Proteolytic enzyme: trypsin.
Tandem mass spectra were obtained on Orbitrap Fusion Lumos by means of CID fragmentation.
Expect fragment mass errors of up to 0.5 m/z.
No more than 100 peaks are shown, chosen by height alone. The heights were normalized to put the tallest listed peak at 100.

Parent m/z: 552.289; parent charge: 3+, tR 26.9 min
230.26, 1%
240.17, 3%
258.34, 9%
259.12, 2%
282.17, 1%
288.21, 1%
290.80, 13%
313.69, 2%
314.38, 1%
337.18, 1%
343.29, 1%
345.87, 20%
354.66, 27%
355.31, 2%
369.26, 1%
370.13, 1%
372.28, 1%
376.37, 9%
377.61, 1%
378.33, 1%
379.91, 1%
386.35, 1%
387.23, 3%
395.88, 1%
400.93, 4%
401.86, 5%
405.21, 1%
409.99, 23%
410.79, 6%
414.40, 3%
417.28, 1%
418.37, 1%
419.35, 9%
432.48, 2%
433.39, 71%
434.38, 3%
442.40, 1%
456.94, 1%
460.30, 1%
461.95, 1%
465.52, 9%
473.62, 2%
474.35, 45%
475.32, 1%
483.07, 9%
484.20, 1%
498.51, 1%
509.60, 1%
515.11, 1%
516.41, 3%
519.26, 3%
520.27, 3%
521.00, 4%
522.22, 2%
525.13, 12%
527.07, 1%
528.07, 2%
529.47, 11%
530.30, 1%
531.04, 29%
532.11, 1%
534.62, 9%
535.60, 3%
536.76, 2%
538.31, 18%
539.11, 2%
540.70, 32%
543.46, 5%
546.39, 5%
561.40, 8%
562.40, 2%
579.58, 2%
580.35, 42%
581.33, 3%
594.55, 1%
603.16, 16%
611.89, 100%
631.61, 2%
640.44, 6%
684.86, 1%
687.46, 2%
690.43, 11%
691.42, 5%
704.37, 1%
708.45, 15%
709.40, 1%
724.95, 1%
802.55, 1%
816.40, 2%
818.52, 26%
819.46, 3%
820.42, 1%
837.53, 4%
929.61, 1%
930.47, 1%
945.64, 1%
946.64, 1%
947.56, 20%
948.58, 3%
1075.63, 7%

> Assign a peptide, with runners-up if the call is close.
(+229.16)-LAM(+15.99)EQEQM(+15.99)GK(+229.16) [99%]

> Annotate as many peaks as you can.
611.89 b8^2+ | 433.39 y2 | 474.35 b6^2+ | 580.35 y3 | 818.52 b5 | 409.99 b5^2+ | 345.87 b4^2+ or y4-H2O^2+ | 947.56 b6 | 538.31 b7^2+ | 708.45 y4 | 290.80 y3^2+ | 529.47 b7-H2O^2+ | 690.43 b4 | 376.37 y1 | 419.35 y5^2+ | 465.52 b6-H2O^2+ | 561.40 b3 | 1075.63 b7 | 640.44 b9^2+ | 543.46 b3-H2O | 837.53 y5 | 400.93 b5-H2O^2+ | 414.40 b2 | 581.33 y3 13C | 434.38 y2 13C | 709.40 y4 13C

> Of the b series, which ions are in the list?
b2, b3, b4, b5, b6, b7, b8 and b9.

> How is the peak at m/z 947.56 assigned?
m/z 947.56 is due to b6, that is, the first 6 residues (LAMEQE), charge 1+.

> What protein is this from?
pre-mRNA 3' end processing protein WDR33 (WDR33, Q9C0J8), residues 452 to 461.

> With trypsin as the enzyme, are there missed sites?
No.